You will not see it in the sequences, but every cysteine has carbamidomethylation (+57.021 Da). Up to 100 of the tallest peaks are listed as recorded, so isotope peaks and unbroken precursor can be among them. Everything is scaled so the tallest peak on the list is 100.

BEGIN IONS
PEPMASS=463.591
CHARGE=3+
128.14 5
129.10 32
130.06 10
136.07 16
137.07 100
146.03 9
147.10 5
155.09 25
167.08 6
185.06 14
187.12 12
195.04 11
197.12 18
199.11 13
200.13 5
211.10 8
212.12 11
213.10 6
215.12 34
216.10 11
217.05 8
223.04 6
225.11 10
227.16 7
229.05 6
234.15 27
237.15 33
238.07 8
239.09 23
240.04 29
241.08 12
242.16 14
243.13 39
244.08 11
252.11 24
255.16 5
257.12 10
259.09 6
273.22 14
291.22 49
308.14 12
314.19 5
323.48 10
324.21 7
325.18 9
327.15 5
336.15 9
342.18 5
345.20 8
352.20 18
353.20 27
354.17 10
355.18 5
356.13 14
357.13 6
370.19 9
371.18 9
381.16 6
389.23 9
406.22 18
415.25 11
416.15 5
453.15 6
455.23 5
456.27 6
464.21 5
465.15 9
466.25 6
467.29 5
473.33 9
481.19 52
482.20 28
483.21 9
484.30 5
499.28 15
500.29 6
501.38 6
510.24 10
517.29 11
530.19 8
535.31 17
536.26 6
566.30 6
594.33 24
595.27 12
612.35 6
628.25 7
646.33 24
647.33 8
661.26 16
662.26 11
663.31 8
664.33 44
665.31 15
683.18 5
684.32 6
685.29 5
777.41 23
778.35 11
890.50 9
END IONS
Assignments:
y_1 +K(+8) 155.09
y_2 +K(+8) 291.22
y_3 +D 406.22
y_4 +E 535.31
y_5 +E 664.33
y_6 +L 777.41
y_7 +L 890.50
y_8++ +E 510.24
b_2 +QQ 257.12
b_2++ 129.10
b_3 +L 370.19
b_4 +E 499.28
b_5 +L 612.35
y_1-H2O 137.07
y_2-H2O 273.22
y_4-H2O 517.29
b_2-H2O 239.09
b_2-NH3 240.04
b_3-H2O 352.20
b_3-NH3 353.20
b_4-H2O 481.19
b_5-H2O 594.33
a_2 229.05
a_3 342.18
y_6++ or y_3-NH3 389.23
b_4 M+1 500.29
y_4 M+1 536.26
y_5 M+1 665.31
y_6 M+1 778.35
Peptide candidates:
1) QQLELLEEDK(+8)K(+8), 0.99
Modifications: a heavy SILAC label on K10 and a heavy SILAC label on K11 | Chemical formula: C47[13C]12H101N11[15N]4O22 | Intensity explained: 45% | Cleavages seen: 9 of 10 | Organism: Homo sapiens

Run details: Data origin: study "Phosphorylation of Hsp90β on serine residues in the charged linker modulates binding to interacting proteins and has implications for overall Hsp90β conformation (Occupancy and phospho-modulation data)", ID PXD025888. The origin of the sample is Homo sapiens. Note that the instrument was Orbitrap Fusion. Low-resolution MS/MS; allow 0.5 m/z on fragment masses.